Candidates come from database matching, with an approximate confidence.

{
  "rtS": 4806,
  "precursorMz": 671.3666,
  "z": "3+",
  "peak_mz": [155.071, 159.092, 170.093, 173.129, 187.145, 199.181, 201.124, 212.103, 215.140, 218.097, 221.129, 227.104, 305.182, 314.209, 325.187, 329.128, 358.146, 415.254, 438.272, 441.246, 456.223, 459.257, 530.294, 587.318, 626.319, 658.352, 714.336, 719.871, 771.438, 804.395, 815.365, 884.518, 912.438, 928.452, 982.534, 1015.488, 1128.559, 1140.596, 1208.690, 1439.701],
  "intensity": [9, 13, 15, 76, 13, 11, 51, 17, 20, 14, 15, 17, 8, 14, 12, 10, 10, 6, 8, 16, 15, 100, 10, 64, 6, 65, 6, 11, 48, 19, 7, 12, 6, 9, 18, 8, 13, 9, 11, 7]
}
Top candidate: SIITSGNMPNLLLAGAPGTGK - 99%
Elemental formula: C87H150N24O28S
Bond coverage: 12 of 20
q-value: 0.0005
Protein match: Replication factor C subunit 4, putative (PF3D7_1241700, Q8I512)
Taxon: Plasmodium falciparum
Measured neutral mass: 2011.078 Da
Marked peaks: y5 = 459.257; a2 = 173.129; y8 = 658.352; y7 = 587.318; b2 = 201.124; y9 = 771.438; internal-IT = 215.140; b8 = 804.395; internal-PN = 212.103; y5-H2O = 441.246; y5-H2O++ = 221.129; b3 = 314.209; internal-IT-CO = 187.145; y10 = 884.518; internal-PNL = 325.187; y13 = 1208.690; y6 = 530.294; b10 = 1015.488; internal-PNLL = 438.272; y3 = 305.182; b4 = 415.254

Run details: Taxonomy: Plasmodium falciparum 3D7. Sample conditions: strain: 3D7. Cleavage enzyme: trypsin. The measurements used Q Exactive HF-X as the mass spectrometer and HCD for fragmentation.